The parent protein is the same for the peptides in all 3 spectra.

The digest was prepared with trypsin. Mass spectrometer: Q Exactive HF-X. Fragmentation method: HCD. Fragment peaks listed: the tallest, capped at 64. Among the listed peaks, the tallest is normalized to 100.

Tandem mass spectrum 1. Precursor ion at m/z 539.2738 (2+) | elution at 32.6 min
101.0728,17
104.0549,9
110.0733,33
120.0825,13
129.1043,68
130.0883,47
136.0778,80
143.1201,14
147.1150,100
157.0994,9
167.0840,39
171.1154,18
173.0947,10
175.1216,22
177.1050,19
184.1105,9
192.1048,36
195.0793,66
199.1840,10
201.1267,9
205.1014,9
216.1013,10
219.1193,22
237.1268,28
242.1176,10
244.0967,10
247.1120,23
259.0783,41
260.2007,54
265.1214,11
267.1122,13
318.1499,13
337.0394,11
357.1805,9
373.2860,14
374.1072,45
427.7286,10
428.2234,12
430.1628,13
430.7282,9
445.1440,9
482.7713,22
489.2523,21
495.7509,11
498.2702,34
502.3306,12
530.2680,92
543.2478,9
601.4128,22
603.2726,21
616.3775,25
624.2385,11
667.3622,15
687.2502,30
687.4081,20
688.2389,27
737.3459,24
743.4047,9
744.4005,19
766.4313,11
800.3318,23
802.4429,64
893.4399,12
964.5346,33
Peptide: QM[+15.9949]DANEIIK, very strong, 99%
Fragment ions: 147.12 -> y1 | 530.27 -> parent-H2O^2 | 129.10 -> y1-H2O | 802.44 -> y7 | 260.20 -> y2 | 130.09 -> y1-NH3 | 374.11 -> b3-NH3 | 259.08 -> b2-NH3 | 687.25 -> b6-H2O | 688.24 -> b6-NH3 | 616.38 -> y5 | 800.33 -> b7-H2O | 687.41 -> y6 | 101.07 -> a1 | 373.29 -> y3 | 430.16 -> DANE internal | 502.33 -> y4 | 428.22 -> ANEI internal | 357.18 -> NEI internal | 104.05 -> imm M | 445.14 -> b4-NH3

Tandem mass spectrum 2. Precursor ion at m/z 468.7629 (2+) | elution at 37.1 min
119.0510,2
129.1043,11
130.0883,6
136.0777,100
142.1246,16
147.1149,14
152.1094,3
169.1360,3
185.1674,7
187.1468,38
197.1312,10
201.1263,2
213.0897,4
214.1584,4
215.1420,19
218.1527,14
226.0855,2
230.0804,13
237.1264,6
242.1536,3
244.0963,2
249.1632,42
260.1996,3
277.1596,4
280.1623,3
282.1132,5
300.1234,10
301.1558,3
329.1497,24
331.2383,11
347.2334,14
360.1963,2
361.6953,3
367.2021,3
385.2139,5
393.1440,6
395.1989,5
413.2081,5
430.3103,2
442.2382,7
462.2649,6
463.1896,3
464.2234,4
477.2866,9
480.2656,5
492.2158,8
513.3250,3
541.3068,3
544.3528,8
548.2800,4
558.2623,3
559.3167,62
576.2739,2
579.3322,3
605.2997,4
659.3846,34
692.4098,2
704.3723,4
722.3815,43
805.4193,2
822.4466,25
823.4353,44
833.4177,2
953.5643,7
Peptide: ITYPDSIK, very strong, 99%
Fragment ions: 136.08 -> imm Y | 559.32 -> y5 | 823.44 -> y7 | 722.38 -> y6 | 187.15 -> a2 | 215.14 -> b2 | 347.23 -> y3 | 147.11 -> y1 | 129.10 -> y1-H2O | 197.13 -> b2-H2O | 300.12 -> PDS internal | 130.09 -> y1-NH3 | 462.26 -> y4 | 413.21 -> PDSI internal | 282.11 -> PDS-H2O internal | 704.37 -> y6-H2O | 213.09 -> PD internal | 361.70 -> y6^2 | 260.20 -> y2 | 280.16 -> y5^2 | 541.31 -> y5-H2O | 463.19 -> YPDS internal | 360.20 -> b3-H2O | 201.13 -> SI internal | 805.42 -> y7-H2O
Probably mixed in: LYDNVIAK/2 at m/z 468.27, with 218.15 -> y2 | 277.16 -> b2 | 331.24 -> y3 | 430.31 -> y4 | 544.35 -> y5 | 605.30 -> b5 | 659.38 -> y6 | 822.45 -> y7

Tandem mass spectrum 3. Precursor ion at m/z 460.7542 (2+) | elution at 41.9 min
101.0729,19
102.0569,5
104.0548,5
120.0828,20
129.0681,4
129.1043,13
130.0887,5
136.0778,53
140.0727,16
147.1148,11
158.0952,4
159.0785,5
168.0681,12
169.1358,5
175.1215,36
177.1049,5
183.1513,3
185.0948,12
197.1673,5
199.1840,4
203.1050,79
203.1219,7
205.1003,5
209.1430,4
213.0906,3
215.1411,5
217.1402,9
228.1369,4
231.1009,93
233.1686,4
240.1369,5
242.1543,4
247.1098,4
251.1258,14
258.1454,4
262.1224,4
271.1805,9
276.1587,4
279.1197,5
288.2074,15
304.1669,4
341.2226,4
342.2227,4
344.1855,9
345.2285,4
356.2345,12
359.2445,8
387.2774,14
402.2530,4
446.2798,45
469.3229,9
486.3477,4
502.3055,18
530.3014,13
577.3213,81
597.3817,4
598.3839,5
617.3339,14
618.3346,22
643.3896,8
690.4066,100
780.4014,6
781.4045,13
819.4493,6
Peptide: TEIMSALR, very strong, 99%
Fragment ions: 690.41 -> y6 | 231.10 -> b2 | 577.32 -> y5 | 203.11 -> a2 | 446.28 -> y4 | 175.12 -> y1 | 288.21 -> y2 | 271.18 -> y2-NH3 | 344.19 -> b3 | 359.24 -> y3 | 819.45 -> y7 | 104.05 -> imm M | 102.06 -> imm E | 159.08 -> SA internal | 342.22 -> y3-NH3 | 158.10 -> y1-NH3 | 213.09 -> b2-H2O

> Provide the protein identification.
2,3,4,5-tetrahydropyridine-2,6-dicarboxylate N-acetyltransferase (dapD, A0A1D2KYQ9, Brochothrix thermosphacta).

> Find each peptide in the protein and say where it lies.
QMDANEIIK (3-11), ITYPDSIK (33-40), TEIMSALR (227-234).

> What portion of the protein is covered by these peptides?
11% (25 of 236 residues).